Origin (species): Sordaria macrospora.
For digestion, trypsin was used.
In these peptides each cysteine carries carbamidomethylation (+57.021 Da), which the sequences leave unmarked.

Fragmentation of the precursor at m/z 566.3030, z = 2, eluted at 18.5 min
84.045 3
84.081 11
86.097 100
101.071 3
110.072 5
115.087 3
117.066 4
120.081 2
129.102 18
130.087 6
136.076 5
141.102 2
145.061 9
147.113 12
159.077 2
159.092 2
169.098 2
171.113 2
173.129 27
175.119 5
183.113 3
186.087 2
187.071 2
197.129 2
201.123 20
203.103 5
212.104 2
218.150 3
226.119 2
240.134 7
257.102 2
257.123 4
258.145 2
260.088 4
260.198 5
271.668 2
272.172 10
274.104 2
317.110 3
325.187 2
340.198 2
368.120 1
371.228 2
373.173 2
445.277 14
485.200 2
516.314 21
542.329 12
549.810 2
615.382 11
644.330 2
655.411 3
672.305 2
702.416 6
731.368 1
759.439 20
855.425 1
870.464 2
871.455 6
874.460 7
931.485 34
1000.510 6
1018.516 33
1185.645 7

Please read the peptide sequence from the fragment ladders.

The precursor's neutral mass is 1130.591 Da, given m/z 566.3030 and charge 2+.

The y-ion series, read from the C-terminus, with a start of 19.018 (water plus a proton):
y1 147.113: +128.095 = K
y2 260.198: +113.085 = L/I
y4 445.277: +185.079 = a gap that may be A + N, or G + Q (this step gives no order)
y5 516.314: +71.037 = A
y6 615.382: +99.068 = V
y7 702.416: +87.034 = S
y8 759.439: +57.023 = G
y9 874.460: +115.021 = D
y10 931.485: +57.025 = G
y11 1018.516: +87.031 = S
Last y ion to MH+: 113.08 = L/I

b fragments, read from the N-terminus, starting with one proton (1.007):
b2 201.123: +200.116 = a gap that may be L/I + S, or T + V (this step gives no order)
b3 258.145: +57.022 = G
b4 373.173: +115.028 = D

Sequence with mass gaps: LSGDGSVA{185.079}LK. Read L as L or I.

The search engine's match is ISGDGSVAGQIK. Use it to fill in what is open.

Gap 185.079 -> GQ (185.080)
Peptide mass: 1130.593 Da (calculated).

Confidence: secure, 99%
Peak annotations:
immonium Q-NH3	84.045
immonium K-NH3	84.081
immonium L/I	86.097
immonium Q	101.071
internal SG-CO	117.066
y1-H2O	129.102
y1-NH3	130.087
internal SG	145.061
y1	147.113
internal VA	171.113
a2	173.129
b2-H2O	183.113
internal GQ	186.087
b2	201.123
b3-H2O	240.134
internal AGQ	257.123
b3	258.145
internal SGD	260.088
y2	260.198
internal SGDG	317.110
y3-NH3	371.228
b4	373.173
y4	445.277
y5	516.314
y6	615.382
y7	702.416
y8	759.439
y9	874.460
y10	931.485
y11-H2O	1000.510
y11	1018.516